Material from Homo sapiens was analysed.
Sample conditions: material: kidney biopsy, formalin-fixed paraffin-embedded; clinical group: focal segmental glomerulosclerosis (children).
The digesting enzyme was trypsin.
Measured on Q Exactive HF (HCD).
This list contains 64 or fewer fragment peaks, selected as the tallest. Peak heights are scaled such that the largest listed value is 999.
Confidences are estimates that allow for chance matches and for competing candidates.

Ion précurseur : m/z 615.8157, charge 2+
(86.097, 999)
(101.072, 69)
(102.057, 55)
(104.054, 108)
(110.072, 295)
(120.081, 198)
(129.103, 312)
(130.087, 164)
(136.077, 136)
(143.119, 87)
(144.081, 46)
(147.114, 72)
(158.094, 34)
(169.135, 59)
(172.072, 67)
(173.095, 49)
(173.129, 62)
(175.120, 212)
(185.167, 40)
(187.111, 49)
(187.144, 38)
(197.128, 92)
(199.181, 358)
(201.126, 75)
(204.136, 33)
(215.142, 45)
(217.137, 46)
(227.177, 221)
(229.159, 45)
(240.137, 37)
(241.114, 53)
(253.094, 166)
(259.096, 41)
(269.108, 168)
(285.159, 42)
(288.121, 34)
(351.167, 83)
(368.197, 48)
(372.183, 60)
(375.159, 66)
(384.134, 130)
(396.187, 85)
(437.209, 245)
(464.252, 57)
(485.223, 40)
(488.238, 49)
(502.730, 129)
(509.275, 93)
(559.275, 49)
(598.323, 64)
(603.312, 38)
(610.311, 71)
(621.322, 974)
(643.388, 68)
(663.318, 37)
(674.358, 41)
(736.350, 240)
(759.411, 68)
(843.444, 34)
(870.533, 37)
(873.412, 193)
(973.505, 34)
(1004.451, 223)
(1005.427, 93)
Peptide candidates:
#1 IIMHDPFAMR 99%
Modifications: none
Monoisotopic mass: 1229.6049 Da
Backbone bonds with an ion: 6 of 9
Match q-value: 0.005
Order not shown by the fragments: P6-M9
Labelled peaks: 86.097 immonium L/I | 104.054 immonium M | 110.072 immonium H | 120.081 immonium F | 158.094 y(1)-NH3 | 175.120 y(1) | 199.181 a(2) | 227.177 b(2) | 241.114 internal MH-CO | 253.094 internal HD | 269.108 internal MH | 384.134 internal MHD | 437.209 y(7)++ | 502.730 y(8)++ | 559.275 y(9)++ | 610.311 b(5) | 621.322 y(5) | 736.350 y(6) | 873.412 y(7) | 1004.451 y(8)